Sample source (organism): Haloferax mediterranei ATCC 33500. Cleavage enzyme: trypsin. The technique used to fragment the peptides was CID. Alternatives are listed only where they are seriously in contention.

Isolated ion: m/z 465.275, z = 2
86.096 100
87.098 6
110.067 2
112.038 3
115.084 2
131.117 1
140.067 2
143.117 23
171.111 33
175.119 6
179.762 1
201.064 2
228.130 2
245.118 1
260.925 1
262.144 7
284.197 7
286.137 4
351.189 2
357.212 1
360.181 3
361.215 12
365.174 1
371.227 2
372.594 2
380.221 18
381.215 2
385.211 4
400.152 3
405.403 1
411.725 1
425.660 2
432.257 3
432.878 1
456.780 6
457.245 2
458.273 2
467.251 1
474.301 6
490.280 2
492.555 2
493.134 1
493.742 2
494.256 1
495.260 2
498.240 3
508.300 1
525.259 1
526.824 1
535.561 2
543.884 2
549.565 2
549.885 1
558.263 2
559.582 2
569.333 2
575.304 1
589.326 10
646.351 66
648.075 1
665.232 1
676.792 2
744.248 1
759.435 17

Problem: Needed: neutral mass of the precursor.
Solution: Subtract 1.00728 from the m/z and multiply the result by 2: 928.535 Da.

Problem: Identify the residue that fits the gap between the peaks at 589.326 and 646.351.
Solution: Observed 57.025, residue mass 57.021, matched to glycine (G).

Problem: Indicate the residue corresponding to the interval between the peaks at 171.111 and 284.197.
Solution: A difference of 113.086 is observed; it matches leucine or isoleucine (L/I), residue mass 113.084.

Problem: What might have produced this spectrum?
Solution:
1) GLIGDIVSR (near certain, 99%)

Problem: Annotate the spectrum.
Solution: 86.096 imm(L/I); 87.098 imm(L/I) isotope; 143.117 a2; 171.111 b2; 175.119 y1; 284.197 b3; 286.137 int. IGD; 361.215 y3; 380.221 y7++; 474.301 y4; 569.333 b6; 589.326 y5; 646.351 y6; 759.435 y7